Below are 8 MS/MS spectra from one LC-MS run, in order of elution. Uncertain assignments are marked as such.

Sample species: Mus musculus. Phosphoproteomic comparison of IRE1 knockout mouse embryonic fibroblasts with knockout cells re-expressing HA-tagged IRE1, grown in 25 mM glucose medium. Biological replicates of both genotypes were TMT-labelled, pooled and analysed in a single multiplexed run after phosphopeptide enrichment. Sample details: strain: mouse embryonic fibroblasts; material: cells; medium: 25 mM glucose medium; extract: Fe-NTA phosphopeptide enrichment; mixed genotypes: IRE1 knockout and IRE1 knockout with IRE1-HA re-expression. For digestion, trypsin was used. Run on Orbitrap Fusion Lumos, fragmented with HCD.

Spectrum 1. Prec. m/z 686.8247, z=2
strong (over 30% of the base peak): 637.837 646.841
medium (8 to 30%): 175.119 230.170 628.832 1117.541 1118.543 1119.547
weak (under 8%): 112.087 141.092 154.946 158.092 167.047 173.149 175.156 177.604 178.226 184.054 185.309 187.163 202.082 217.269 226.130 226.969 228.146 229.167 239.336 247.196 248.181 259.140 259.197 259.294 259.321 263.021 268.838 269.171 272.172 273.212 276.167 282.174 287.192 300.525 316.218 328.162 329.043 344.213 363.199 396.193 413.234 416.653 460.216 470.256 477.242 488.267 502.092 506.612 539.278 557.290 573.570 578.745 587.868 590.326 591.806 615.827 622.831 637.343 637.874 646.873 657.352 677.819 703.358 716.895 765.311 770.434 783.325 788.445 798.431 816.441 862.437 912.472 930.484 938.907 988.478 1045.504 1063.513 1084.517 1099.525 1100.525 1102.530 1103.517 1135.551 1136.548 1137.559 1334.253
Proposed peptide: (tmt)-GGS(ph)GSQINSTR
Confidence: secure
Formula: C48[13C]4H91N17[15N]O23P
Bonds covered: 8 of 10
Organism: Mus musculus
Marked peaks: precursor-H3PO4(2+) 637.837, tag ion 230.170, y1 175.119, y8 862.437, b3-H3PO4 413.234, precursor-H2O(2+) 677.819, b7-H3PO4 798.431, b8-H3PO4 912.472, b5-H3PO4 557.290, y4-NH3 460.216, y4 477.242, b2 344.213, y2-NH3 259.140, y5 590.326, y2 276.167, b4-H3PO4 470.256, y3 363.199, b1 287.192, b6-H2O 765.311, imm R-NH3 112.087, y10-H3PO4 988.478, b6 783.325, y1-NH3 158.092, a2 316.218, a1 259.197

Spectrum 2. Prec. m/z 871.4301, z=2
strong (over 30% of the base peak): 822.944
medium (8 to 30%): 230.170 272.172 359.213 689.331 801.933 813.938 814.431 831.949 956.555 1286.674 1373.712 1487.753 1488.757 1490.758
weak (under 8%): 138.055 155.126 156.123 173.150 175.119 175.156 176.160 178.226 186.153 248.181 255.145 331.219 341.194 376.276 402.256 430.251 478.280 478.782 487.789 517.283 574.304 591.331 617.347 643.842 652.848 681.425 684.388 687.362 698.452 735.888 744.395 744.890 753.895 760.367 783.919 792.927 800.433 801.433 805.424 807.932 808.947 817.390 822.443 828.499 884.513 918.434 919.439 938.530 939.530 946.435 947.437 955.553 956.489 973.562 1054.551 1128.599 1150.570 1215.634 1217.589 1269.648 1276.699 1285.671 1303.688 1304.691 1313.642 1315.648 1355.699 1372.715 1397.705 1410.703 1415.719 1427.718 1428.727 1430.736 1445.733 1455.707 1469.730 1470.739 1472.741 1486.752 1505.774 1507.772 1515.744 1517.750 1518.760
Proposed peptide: (tmt)-EASGDAGEK(tmt)S(ph)PR
Confidence: secure
Formula: C63[13C]8H119N18[15N]2O28P
Bonds covered: 11 of 11
Organism: Mus musculus
Marked peaks: tag ion 230.170, y2 272.172, b5 689.331, b1 359.213, b9-NH3 1286.674, y7-H3PO4 955.553, y1 175.119, a1 331.219, b2 430.251, y4-H3PO4 698.452, b3 517.283, b10-H3PO4 1372.715, b8 946.435, precursor-H3PO4(2+) 822.443, b9-NH3(2+) 643.842, b9 1303.688, y2-NH3 255.145, a2 402.256, y7-H3PO4(2+) 478.280, a8 M+1 919.439, b9-H2O 1285.671, b7 817.390, a8 918.434, b4 574.304, b6 760.367, y6-H3PO4 884.513, y3-H3PO4 341.194

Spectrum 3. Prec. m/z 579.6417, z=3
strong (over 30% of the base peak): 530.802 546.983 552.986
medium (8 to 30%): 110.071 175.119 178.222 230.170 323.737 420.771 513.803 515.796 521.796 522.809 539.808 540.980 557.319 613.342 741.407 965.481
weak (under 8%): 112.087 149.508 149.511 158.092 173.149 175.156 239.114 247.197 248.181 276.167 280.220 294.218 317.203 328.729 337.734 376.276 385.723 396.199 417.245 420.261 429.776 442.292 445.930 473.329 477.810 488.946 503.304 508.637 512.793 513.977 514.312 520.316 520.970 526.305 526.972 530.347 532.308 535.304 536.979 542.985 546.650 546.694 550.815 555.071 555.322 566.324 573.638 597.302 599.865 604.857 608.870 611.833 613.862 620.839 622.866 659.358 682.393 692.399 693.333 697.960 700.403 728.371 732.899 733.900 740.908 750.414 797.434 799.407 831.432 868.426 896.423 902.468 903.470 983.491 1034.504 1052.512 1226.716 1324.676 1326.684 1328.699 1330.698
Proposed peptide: (tmt)-K(tmt)S(ph)PSADSIHTR
Confidence: favoured
Alternative assignments: (tmt)-K(tmt)SPS(ph)ADSIHTR, outside chance
These differ only in where the modification sits.
Organism: Mus musculus
Marked peaks, assuming the first: precursor-H3PO4(3+) 546.983, tag ion 230.170, y5 613.342, y1 175.119, b6-H3PO4(2+) 513.803, b7-H3PO4(2+) 557.319, imm H 110.071, y9-H2O 965.481, b4-H3PO4(2+) 420.771, y10-H3PO4 1052.512, b1(2+) 294.218, b8-H3PO4(2+) 613.862, b2-H3PO4(2+) 328.729, y9 983.491, y7 799.407, y1-NH3 158.092, y4 526.305, y2 276.167, y6 728.371, y8-H2O 868.426, b8-H3PO4 1226.716, b7-H2O(2+) 597.302, y3-NH3 396.199, precursor-H2O(3+) 573.638, b9-H3PO4(2+) 682.393, imm R-NH3 112.087

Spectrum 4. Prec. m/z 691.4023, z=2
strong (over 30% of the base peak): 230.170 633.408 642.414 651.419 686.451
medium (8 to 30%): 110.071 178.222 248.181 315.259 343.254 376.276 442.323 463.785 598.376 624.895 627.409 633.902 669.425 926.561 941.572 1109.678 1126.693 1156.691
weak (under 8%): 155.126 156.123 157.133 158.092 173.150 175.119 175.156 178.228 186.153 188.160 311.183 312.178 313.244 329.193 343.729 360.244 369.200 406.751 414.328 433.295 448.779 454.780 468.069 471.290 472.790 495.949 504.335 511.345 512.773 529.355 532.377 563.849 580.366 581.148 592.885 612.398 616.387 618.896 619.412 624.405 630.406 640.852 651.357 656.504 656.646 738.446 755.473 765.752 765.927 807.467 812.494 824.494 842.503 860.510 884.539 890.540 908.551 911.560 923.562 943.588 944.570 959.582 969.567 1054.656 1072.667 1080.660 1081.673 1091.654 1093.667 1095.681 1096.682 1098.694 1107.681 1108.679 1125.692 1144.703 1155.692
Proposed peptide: (tmt)-IVSS(ph)PGRK(tmt)
Confidence: secure
Formula: C52[13C]8H107N14[15N]2O18P
Bonds covered: 6 of 7
Organism: Mus musculus
Marked peaks: precursor-H3PO4(2+) 642.414, tag ion 230.170, y4 686.451, b4-H3PO4 598.376, b1 343.254, y1 376.276, b2 442.323, a1 315.259, y4-NH3 669.425, y7-H3PO4 941.572, y6-H3PO4 842.503, b7-H3PO4(2+) 454.780, b3 529.355, y4(2+) 343.729, y5-H3PO4 755.473, a2 414.328, b7-H3PO4 908.551, y7-H3PO4(2+) 471.290, y2 532.377, int(PGR) 311.183, b3-H2O 511.345

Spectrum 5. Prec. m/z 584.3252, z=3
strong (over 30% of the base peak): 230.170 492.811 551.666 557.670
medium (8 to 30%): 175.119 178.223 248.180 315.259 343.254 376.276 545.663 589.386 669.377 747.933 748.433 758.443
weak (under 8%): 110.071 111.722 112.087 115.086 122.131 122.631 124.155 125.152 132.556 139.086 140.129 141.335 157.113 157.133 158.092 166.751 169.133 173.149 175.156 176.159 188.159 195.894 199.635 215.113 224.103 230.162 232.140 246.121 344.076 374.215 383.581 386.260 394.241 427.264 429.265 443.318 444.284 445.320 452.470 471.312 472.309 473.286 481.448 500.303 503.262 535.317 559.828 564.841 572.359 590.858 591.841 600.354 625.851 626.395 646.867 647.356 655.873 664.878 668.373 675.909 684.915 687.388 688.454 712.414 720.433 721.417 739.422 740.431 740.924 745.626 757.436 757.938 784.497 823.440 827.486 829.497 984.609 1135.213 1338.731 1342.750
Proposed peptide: (tmt)-IQES(ph)PGK(tmt)VAAGR
Confidence: secure
Formula: C67[13C]8H130N19[15N]2O24P
Bonds covered: 9 of 11
Organism: Mus musculus
Marked peaks: precursor-H3PO4(3+) 551.666, y8(2+) 492.811, tag ion 230.170, b4-H3PO4 669.377, y1 175.119, b1 343.254, a1 315.259, b7-H3PO4(2+) 590.858, y11-H3PO4(2+) 655.873, b2 471.312, b3 600.354, y10-H3PO4(2+) 591.841, y8 984.609, y4 374.215, y7(2+) 444.284, y2 232.140, y2-NH3 215.113, y5 473.286, a3 572.359, b9-H3PO4(2+) 675.909, a2 443.318, y1-NH3 158.092, imm R-NH3 112.087

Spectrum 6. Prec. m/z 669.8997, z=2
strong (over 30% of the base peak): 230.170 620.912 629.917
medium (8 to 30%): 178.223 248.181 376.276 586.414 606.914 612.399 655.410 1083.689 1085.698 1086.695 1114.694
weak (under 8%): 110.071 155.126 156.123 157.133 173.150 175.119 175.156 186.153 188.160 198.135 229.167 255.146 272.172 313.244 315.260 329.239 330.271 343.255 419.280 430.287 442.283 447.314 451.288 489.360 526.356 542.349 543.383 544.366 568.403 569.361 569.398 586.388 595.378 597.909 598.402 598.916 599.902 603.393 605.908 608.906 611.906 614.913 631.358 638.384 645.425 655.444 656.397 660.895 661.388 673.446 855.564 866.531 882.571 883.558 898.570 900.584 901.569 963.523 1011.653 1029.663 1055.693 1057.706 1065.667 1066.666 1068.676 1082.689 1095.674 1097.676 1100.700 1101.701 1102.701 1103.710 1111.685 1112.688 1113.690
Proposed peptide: (tmt)-LSRS(ph)PLK(tmt)
Confidence: secure
Formula: C51[13C]8H106N13[15N]2O17P
Bonds covered: 6 of 6
Marked peaks: precursor-H3PO4(2+) 620.912, tag ion 230.170, y3 586.414, y1 376.276, b4-H3PO4 655.410, b1 343.255, b2 430.287, a1 315.260, b3 586.388, b3-NH3 569.361, precursor-H2O(2+) 660.895, precursor-NH3(2+) 661.388, y2 489.360, y3-H2O 568.403, y6-H3PO4 898.570, b6 963.523

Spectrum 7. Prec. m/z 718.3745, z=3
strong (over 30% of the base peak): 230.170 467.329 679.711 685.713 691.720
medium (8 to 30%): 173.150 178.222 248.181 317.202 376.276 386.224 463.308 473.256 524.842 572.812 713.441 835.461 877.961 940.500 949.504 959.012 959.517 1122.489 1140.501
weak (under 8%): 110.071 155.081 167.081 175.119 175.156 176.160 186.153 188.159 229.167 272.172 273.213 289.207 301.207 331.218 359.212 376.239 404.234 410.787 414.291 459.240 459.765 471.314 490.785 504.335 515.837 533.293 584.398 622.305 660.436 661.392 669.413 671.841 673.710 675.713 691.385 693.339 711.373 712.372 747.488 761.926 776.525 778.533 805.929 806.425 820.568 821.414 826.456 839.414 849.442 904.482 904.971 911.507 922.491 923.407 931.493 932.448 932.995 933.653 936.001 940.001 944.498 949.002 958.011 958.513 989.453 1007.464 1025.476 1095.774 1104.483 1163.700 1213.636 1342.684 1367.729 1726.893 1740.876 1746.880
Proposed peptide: (tmt)-SS(ph)FSNSADDIK(tmt)SK(tmt)
Confidence: uncertain
Alternative assignments: (tmt)-SSFS(ph)NSADDIK(tmt)SK(tmt), uncertain
These differ only in where the modification sits.
Organism: Mus musculus
Marked peaks, assuming the first: precursor-H3PO4(3+) 685.713, tag ion 230.170, y4(2+) 467.329, y1 376.276, y5(2+) 524.842, y2 463.308, b9-H3PO4 1122.489, b1 317.202, y11(2+) 835.461, b2-H3PO4 386.224, y3 820.568, precursor-H2O(3+) 712.372, y3(2+) 410.787, b8-H3PO4 1007.464, y8(2+) 661.392, b3-H3PO4 533.293, y4 933.653, y6 1163.700, a1 289.207, y10(2+) 761.926, y5-H2O(2+) 515.837, y11-H2O(2+) 826.456

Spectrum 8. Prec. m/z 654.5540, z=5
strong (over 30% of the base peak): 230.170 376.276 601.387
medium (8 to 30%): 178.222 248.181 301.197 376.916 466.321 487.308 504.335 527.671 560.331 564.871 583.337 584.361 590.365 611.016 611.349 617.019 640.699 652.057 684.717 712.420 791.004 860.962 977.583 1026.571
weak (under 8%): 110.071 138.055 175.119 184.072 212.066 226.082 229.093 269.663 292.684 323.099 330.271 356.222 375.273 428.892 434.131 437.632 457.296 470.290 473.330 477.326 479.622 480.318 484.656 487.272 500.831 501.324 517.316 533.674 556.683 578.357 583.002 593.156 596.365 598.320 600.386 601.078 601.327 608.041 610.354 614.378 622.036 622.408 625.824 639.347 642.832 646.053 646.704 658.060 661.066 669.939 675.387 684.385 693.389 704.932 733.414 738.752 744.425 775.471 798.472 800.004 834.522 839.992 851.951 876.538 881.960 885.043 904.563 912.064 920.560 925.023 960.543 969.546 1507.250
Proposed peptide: (tmt)-DK(tmt)K(tmt)S(ph)PLIESTANMENNQPQK(tmt)
Confidence: secure
Formula: C126[13C]16H239N32[15N]4O46PS
Bonds covered: 8 of 19
Organism: Mus musculus
Marked peaks: y3 601.387, y1 376.276, tag ion 230.170, b4-H3PO4(2+) 564.871, b12(3+) 684.717, b12-H3PO4(2+) 977.583, y2 504.335, y3(2+) 301.197, b8(3+) 560.331, y2-NH3 487.308, y3-NH3 584.361, b12(2+) 1026.571, y4-NH3 712.420, b8-H3PO4(2+) 791.004, b10-H3PO4(2+) 885.043, b11-H3PO4(2+) 920.560, b7(3+) 517.316, b6(3+) 479.622, b7(2+) 775.471, b6-H3PO4(2+) 669.939, b8(2+) 839.992, int(NN) 229.093, b11-H2O(2+) 960.543, b11(3+) 646.704, b9-H3PO4(2+) 834.522, y3-NH3(2+) 292.684, b10-H2O(2+) 925.023, b11(2+) 969.546